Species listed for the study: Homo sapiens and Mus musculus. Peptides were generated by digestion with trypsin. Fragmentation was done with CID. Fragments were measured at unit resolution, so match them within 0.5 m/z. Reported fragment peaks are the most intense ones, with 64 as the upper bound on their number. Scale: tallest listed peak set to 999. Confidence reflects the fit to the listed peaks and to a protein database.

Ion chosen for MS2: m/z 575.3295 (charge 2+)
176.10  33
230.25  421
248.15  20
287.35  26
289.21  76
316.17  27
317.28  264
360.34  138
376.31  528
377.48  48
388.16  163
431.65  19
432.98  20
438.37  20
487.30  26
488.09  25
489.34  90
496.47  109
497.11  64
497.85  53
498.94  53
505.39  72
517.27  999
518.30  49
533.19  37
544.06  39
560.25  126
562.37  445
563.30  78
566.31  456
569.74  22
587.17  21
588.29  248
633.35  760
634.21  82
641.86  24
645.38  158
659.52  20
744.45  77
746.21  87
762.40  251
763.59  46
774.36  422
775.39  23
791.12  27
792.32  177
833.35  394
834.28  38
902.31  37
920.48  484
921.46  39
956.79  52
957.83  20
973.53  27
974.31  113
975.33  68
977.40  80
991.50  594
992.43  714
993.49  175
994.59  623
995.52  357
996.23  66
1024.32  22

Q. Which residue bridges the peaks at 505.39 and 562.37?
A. The gap comes to 56.98. The residue that fits is glycine (G), residue mass 57.02.

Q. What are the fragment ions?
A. 376.31 -> y1; 505.39 -> y2; 562.37 -> y3; 633.35 -> y4; 762.40 -> y5; 833.35 -> y6; 388.16 -> b2; 517.27 -> b3; 588.29 -> b4; 645.38 -> b5; 774.36 -> b6; 487.30 -> y2-H2O; 744.45 -> y5-H2O; 289.21 -> a1; 360.34 -> a2; 489.34 -> a3; 560.25 -> a4; 317.28 -> b1 or y4++; 566.31 -> parent-H2O++; 377.48 -> y1 isotope; 518.30 -> b3 isotope; 563.30 -> y3 isotope; 634.21 -> y4 isotope; 763.59 -> y5 isotope; 775.39 -> b6 isotope; 834.28 -> y6 isotope

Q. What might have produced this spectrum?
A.
1. [TMT6plex]-SAEAGEK[TMT6plex]	secure, 99%

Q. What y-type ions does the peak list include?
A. y1, y2, y3, y4, y5 and y6.